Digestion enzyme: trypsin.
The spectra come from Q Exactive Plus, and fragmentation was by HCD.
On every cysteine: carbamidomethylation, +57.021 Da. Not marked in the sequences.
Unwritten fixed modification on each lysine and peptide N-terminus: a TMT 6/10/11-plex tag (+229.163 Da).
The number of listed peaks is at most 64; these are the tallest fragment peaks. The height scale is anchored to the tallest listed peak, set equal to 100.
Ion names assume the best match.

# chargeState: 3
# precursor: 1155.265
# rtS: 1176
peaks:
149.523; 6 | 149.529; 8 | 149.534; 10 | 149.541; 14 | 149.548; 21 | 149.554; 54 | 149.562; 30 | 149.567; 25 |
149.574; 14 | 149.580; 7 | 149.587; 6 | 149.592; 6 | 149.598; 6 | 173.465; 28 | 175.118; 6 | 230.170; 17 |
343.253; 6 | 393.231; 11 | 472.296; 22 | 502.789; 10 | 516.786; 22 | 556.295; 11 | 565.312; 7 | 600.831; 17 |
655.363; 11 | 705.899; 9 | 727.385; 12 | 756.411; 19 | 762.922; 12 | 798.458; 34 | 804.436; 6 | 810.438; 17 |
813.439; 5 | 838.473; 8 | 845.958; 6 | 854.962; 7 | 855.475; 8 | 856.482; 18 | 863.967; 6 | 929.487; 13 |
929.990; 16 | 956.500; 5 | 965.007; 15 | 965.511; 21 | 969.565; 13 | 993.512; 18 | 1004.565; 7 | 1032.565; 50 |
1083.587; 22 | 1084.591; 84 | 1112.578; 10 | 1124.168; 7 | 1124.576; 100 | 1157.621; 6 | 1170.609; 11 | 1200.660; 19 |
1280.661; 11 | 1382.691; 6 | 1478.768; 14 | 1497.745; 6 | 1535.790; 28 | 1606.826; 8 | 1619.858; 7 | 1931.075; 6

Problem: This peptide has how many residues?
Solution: 34 amino acid residues.

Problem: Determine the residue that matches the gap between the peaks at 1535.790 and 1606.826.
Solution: Spacing 71.036 -> alanine (A), residue mass 71.037.

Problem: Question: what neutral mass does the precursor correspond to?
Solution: 3462.773 Da [(m/z − 1.00728) × 3].

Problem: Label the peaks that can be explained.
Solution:
| m/z | ion |
|---|---|
| 175.118 | y1+ |
| 727.385 | y7+ |
| 1124.576 | y12+ |
| 1280.661 | y14+ |
| 1478.768 | y16+ |
| 1535.790 | y17+ |
| 1606.826 | y18+ |
| 343.253 | b1+ |
| 472.296 | b2+ |
| 798.458 | b6+ |
| 1032.565 | b8+ |
| 516.786 | b8++ |
| 565.312 | b9++ |
| 1200.660 | b10+ |
| 600.831 | b10++ |
| 705.899 | b12++ |
| 762.922 | b13++ |
| 813.439 | b14++ |
| 863.967 | b15++ |
| 929.487 | b16++ |
| 965.007 | b17++ |
| 993.512 | b18++ |
| 1170.609 | b22++ |
| 804.436 | b14-H2O++ |
| 854.962 | b15-H2O++ |
| 956.500 | b17-NH3++ |
| 1004.565 | a8+ |
| 230.170 | tag ion |
| 929.990 | b16++ isotope |
| 965.511 | b17++ isotope |

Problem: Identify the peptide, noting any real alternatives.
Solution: IEPGTAPHPAPLNTTMAGPTGVPSAAAPAQNAAR, 99%

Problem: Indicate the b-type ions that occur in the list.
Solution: b1, b2, b6, b8, b9, b10, b12, b13, b14, b15, b16, b17, b18 and b22.

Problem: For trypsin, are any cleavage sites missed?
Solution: The peptide contains none.

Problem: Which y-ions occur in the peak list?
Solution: y1, y7, y12, y14, y16, y17 and y18.